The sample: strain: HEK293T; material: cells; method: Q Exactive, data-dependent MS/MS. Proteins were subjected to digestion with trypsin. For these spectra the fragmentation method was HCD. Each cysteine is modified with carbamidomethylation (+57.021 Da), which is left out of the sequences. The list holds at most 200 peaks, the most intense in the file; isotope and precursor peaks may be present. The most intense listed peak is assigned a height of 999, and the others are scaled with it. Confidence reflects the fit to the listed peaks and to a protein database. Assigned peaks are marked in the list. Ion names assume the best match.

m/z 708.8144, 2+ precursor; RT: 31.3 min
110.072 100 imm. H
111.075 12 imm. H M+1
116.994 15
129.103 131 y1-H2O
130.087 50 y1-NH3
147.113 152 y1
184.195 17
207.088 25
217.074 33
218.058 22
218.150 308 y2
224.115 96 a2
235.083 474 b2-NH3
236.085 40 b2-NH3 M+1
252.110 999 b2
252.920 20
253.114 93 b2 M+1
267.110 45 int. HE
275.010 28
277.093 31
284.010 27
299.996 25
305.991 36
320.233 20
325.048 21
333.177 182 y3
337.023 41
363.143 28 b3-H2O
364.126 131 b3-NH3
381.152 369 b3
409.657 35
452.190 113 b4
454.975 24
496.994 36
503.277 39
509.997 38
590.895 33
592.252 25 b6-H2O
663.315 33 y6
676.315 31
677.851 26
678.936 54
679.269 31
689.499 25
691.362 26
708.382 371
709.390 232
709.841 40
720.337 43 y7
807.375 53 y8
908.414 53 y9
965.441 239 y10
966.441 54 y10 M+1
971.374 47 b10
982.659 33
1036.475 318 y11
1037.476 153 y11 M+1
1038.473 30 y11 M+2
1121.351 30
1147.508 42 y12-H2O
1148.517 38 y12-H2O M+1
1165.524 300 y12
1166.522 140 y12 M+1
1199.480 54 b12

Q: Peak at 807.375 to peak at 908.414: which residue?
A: With a residue mass of 101.048, threonine (T) matches the gap of 101.039.

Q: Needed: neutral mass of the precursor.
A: 1415.614 Da = 2 × (m/z − 1.00728).

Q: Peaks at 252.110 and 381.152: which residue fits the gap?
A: The gap comes to 129.042. The residue that fits is glutamate (E), residue mass 129.043.

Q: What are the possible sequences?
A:
1. NHEAGTSGCGIDAK | 99%